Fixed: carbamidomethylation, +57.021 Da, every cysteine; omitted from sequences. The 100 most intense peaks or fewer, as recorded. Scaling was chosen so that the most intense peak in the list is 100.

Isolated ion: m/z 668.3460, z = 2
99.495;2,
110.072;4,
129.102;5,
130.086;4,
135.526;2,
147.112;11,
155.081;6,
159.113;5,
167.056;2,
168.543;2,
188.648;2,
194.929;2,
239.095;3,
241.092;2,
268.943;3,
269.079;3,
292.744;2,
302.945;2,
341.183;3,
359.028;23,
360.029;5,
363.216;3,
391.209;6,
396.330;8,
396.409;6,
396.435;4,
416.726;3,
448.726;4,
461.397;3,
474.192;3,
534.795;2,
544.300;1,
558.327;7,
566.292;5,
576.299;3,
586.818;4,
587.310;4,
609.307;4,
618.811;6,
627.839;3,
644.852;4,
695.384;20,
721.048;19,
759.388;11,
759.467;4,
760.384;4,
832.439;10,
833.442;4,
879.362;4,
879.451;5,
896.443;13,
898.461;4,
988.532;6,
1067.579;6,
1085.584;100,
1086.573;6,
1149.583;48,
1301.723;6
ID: VSPGVHHTM[+15.9949]GGIK
How sure: very strong
Formula: C57H94N18O17S
Calculated monoisotopic mass: 1334.6765 Da
Observed mass: 1334.677 Da
Assigned peaks: y11-64 at 1085.584 | y11 at 1149.583 | y7-64 at 695.384 | y8 at 896.443 | y1 at 147.112 | y7 at 759.388 | y8-64 at 832.439 | y6-64 at 558.327 | y10-64 at 988.532 | y12^2 at 618.811 | internal PGVH at 391.209 | y1-18 at 129.102 | y11-18^2 at 566.292 | a2 at 159.113 | y1-17 at 130.086 | y8-64 isotope at 833.442 | b9-64 at 898.461 | imm H at 110.072 | y8^2 at 448.726 | y8-64^2 at 416.726 | b4 at 341.183

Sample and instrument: Protease for the digest: trypsin. Instrument for these spectra: Q Exactive.